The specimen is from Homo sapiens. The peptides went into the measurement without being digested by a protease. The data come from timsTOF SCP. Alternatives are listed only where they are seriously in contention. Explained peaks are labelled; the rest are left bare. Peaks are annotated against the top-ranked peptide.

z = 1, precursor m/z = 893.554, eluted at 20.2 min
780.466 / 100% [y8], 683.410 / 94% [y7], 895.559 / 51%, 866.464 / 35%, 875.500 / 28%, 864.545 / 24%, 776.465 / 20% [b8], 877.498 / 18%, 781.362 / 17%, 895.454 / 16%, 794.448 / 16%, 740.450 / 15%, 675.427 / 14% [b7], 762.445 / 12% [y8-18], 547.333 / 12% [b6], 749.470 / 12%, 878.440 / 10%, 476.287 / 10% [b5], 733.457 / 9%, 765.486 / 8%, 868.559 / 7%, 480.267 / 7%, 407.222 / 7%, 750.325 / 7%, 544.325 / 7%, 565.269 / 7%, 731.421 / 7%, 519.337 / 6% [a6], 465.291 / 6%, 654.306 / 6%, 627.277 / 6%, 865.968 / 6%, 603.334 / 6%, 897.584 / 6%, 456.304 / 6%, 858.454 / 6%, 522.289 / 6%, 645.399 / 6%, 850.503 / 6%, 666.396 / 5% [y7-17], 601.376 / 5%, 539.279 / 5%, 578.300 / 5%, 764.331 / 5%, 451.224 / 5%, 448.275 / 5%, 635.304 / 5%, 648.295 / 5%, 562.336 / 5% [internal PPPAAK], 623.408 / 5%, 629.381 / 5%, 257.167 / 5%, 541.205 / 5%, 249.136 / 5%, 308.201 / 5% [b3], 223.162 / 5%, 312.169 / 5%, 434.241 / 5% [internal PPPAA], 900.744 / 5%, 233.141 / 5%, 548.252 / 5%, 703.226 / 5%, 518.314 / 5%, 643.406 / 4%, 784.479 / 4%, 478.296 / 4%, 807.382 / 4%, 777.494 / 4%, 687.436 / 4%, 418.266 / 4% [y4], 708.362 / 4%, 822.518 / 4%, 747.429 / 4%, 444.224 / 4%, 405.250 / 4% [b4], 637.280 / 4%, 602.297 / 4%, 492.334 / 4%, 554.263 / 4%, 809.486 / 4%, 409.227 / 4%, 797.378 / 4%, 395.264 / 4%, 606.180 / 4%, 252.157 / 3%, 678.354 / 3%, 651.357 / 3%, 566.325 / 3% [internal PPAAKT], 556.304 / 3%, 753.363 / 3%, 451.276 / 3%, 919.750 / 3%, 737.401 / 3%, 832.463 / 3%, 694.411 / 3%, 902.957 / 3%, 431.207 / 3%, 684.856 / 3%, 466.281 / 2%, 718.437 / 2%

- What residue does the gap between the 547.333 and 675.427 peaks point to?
  gap=128.094; residue=lysine (K); residue mass=128.095

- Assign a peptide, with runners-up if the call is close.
  LPPPAAKTV (almost certain)

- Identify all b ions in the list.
  b3, b4, b5, b6, b7 and b8.